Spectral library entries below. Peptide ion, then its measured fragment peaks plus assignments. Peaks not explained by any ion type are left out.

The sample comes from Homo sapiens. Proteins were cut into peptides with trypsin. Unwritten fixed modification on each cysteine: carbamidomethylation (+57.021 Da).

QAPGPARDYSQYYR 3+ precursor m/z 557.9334
[
MZ: 379.1576 | I: 33 | assignment: internal YSQ
MZ: 491.5660 | I: 270 | assignment: y12(3+)
MZ: 501.2415 | I: 44 | assignment: y3
MZ: 551.9280 | I: 488 | assignment: precursor-H2O(3+)
MZ: 575.7579 | I: 34 | assignment: y8(2+)
MZ: 594.3007 | I: 34 | assignment: internal PGPARD
MZ: 611.2847 | I: 71 | assignment: y9(2+)
MZ: 659.8175 | I: 85 | assignment: y10(2+)
MZ: 679.8096 | I: 27 | assignment: y11-NH3(2+)
MZ: 688.3251 | I: 295 | assignment: y11(2+)
MZ: 736.8482 | I: 999 | assignment: y12(2+)
MZ: 772.3687 | I: 38 | assignment: y13(2+)
MZ: 994.4240 | I: 57 | assignment: y7
]
ID confidence: 99%

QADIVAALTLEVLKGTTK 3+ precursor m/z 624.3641
[
MZ: 215.1401 | I: 122 | assignment: internal LT
MZ: 242.1498 | I: 104 | assignment: internal VAA
MZ: 256.1638 | I: 128 | assignment: internal AAL
MZ: 300.1567 | I: 130 | assignment: internal ADI
MZ: 315.1334 | I: 222 | assignment: b3
MZ: 328.1875 | I: 173 | assignment: internal DIV
MZ: 373.7375 | I: 89 | assignment: y7(2+)
MZ: 406.2271 | I: 388 | assignment: y4
MZ: 410.2086 | I: 100 | assignment: b4-H2O
MZ: 438.2639 | I: 179 | assignment: y8(2+)
MZ: 494.8035 | I: 120 | assignment: y9(2+)
MZ: 509.2661 | I: 109 | assignment: b5-H2O
MZ: 534.3202 | I: 274 | assignment: y5
MZ: 536.3199 | I: 189 | assignment: y10-H2O(2+)
MZ: 545.3285 | I: 236 | assignment: y10(2+)
MZ: 580.3064 | I: 155 | assignment: b6-H2O
MZ: 618.6900 | I: 134 | assignment: precursor-NH3(3+)
MZ: 647.4103 | I: 833 | assignment: y6
MZ: 651.3407 | I: 748 | assignment: b7-H2O
MZ: 672.9058 | I: 453 | assignment: y13(2+)
MZ: 722.4440 | I: 339 | assignment: y14(2+)
MZ: 746.4759 | I: 216 | assignment: y7
MZ: 857.4938 | I: 84 | assignment: y8-H2O
MZ: 858.5061 | I: 99 | assignment: y8-NH3
MZ: 865.4619 | I: 142 | assignment: b9-H2O
MZ: 875.5163 | I: 999 | assignment: y8
MZ: 988.6060 | I: 255 | assignment: y9
MZ: 1089.6406 | I: 254 | assignment: y10
MZ: 1202.7378 | I: 145 | assignment: y11
]
ID confidence: 99%

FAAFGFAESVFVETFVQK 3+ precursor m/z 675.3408
[
MZ: 374.2383 | I: 372 | assignment: y3
MZ: 477.2296 | I: 168 | assignment: internal FVET
MZ: 494.2351 | I: 362 | assignment: b5
MZ: 521.3045 | I: 275 | assignment: y4
MZ: 613.3135 | I: 174 | assignment: a6
MZ: 622.3530 | I: 750 | assignment: y5
MZ: 641.2996 | I: 234 | assignment: b6
MZ: 694.3262 | I: 142 | assignment: b7-H2O
MZ: 751.3911 | I: 999 | assignment: y6
MZ: 850.4656 | I: 746 | assignment: y7
MZ: 910.4108 | I: 534 | assignment: b9-H2O
MZ: 928.4116 | I: 209 | assignment: b9
MZ: 997.5280 | I: 629 | assignment: y8
MZ: 1009.4689 | I: 197 | assignment: b10-H2O
MZ: 1096.5988 | I: 305 | assignment: y9
MZ: 1174.5649 | I: 116 | assignment: b11
]
ID confidence: 99%